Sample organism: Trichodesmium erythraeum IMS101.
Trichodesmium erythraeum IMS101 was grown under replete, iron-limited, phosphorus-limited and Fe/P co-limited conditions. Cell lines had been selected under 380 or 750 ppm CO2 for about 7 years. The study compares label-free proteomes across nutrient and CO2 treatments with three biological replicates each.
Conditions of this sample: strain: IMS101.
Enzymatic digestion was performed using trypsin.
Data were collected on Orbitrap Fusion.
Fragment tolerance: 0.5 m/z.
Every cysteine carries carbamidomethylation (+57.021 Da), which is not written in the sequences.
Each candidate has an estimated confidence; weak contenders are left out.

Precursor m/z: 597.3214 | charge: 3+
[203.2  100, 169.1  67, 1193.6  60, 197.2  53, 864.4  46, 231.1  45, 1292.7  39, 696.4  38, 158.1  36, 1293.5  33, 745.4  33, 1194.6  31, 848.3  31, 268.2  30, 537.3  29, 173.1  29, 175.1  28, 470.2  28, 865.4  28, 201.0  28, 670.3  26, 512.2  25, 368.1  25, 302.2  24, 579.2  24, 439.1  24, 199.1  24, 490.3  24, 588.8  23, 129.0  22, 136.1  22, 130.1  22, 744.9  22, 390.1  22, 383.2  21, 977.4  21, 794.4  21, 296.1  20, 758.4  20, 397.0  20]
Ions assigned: {"y3": 390.1, "y4": 537.3, "y7": 864.4, "y8": 977.4, "y10": 1193.6, "y11": 1292.7, "y12++": 696.4, "y13++": 745.4, "b2": 231.1, "b3": 302.2, "y1-H2O": 129.0, "b6-H2O": 579.2, "b10-H2O++": 490.3, "a2": 203.2, "a5": 470.2, "y7 iso1": 865.4, "y10 iso1": 1194.6, "y11 iso1": 1293.5}
Candidates, best first:
1. MVAPVVSEIAQQFKDK 99%
Mods: none
Chemical formula: C80H132N20O24S
Calculated monoisotopic mass: 1788.9444 Da
Precursor mass error: -1.1 ppm
Intensity explained: 51%
Backbone bonds with an ion: 9 of 15
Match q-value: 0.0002
From protein: Thioredoxin (Tery_3311, Q10ZA9)
Species: Trichodesmium erythraeum
Observed mass: 1788.942 Da
Stretches of unproven order: M1-V2, S7-E8, A10-Q12, K14-K16